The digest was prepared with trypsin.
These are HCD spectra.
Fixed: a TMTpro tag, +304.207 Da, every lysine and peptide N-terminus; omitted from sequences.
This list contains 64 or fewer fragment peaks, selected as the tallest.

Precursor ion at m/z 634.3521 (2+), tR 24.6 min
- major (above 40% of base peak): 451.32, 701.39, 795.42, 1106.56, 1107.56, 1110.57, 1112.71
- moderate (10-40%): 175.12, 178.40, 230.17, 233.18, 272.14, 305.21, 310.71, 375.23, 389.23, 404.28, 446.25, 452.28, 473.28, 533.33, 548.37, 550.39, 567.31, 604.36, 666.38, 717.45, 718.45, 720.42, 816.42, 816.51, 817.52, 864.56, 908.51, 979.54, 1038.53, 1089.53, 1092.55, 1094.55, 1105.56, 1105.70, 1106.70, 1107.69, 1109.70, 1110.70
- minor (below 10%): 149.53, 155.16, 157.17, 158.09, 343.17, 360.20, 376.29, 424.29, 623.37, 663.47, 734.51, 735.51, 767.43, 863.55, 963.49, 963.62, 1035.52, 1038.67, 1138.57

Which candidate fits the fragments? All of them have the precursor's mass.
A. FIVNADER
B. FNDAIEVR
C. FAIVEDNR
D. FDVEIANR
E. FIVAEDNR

Answer: D
Matched b and y ions stand at 3 for A, 3 for B, 4 for C, 11 for D and 4 for E.

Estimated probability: 99%
Identified fragments:
- 158.09: y1-NH3
- 175.12: y1
- 272.14: y2-NH3
- 305.21: intact tag
- 343.17: y3-NH3
- 360.20: y3
- 424.29: a1
- 452.28: b1
- 473.28: y4
- 567.31: b2
- 666.38: b3
- 701.39: y6
- 767.43: a4
- 795.42: b4
- 816.42: y7
- 908.51: b5
- 979.54: b6